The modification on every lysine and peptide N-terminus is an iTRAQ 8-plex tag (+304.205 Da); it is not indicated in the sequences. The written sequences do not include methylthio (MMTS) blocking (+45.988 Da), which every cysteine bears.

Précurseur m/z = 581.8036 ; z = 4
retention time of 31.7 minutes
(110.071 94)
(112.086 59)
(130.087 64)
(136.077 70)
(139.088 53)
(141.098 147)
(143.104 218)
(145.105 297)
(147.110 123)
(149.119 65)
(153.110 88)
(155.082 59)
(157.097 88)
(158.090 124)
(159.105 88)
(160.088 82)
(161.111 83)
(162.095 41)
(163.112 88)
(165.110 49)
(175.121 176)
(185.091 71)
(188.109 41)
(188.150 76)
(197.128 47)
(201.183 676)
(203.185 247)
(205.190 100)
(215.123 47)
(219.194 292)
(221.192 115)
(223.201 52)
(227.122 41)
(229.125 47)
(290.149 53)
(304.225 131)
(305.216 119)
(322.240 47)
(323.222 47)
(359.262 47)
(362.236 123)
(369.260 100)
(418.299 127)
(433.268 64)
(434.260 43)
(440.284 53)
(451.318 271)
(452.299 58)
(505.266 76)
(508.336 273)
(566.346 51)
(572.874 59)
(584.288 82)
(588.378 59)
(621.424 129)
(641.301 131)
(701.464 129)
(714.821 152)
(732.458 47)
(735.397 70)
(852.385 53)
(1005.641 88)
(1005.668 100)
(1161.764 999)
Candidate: QSSSSRDDNM[Oxidation]FQIGK, probability 90%
Formula: C82[13C]14H158N28[15N]2O34S | Calculated mass: 2323.1688 Da | Intensity explained: 16% | Taxon: Homo sapiens | Precursor neutral mass: 2323.185 Da
Annotated peaks: imm. R-NH3 112.086, b1+ 433.268, y1+ 451.318, y2+ 508.336, b8++ 584.288, y3+ 621.424, b9++ 641.301, b10++ 714.821, y4-NH3+ 732.458, b12++ 852.385

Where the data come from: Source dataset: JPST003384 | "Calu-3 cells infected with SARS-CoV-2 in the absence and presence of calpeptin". The biological material was derived from Homo sapiens. Conditions of this sample: strain: Calu-3; material: cells. The digestion used trypsin. Measured on TripleTOF 5600.